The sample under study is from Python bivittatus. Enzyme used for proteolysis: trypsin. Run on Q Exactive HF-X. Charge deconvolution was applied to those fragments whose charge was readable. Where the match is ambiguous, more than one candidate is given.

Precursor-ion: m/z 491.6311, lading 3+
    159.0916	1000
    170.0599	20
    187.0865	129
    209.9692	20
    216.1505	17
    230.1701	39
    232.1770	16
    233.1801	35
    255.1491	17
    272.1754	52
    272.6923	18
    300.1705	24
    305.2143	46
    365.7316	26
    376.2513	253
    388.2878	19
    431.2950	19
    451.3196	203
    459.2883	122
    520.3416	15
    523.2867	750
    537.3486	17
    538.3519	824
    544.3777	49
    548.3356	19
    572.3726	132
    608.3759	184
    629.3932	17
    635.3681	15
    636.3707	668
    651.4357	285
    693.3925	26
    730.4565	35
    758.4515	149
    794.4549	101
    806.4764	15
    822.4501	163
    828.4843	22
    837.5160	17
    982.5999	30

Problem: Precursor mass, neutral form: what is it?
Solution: 1471.871 Da [(m/z − 1.00728) × 3].

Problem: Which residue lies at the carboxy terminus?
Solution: Lysine (K)

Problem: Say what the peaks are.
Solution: 451.32 y1 +K(tmtpro), 538.35 y2 +S, 651.44 y3 +I, 837.52 y4 +W, 376.25 b1 +(tmtpro)-A, 523.29 b2 +M(ox), 636.37 b3 +L, 822.45 b4 +W, 520.34 y2-H2O, 459.29 b2-CH4SO, 572.37 b3-CH4SO, 758.45 b4-CH4SO, 608.38 a3, 794.45 a4, 272.18 int. LW-CO, 300.17 int. LW, 159.09 immonium W, 305.21 intact tag

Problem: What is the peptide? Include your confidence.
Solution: (tmtpro)-AM(ox)LWISK(tmtpro)
Chance of being right: 99%

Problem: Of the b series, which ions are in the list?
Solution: b1, b2, b3 and b4.

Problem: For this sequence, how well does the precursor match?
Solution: Theoretical m/z 491.6312; mass error -0.2 ppm.

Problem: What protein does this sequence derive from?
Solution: ATP-dependent 6-phosphofructokinase (PFKP, A0A9F2PLJ8), residues 683 to 689.

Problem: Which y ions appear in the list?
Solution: y1, y2, y3 and y4.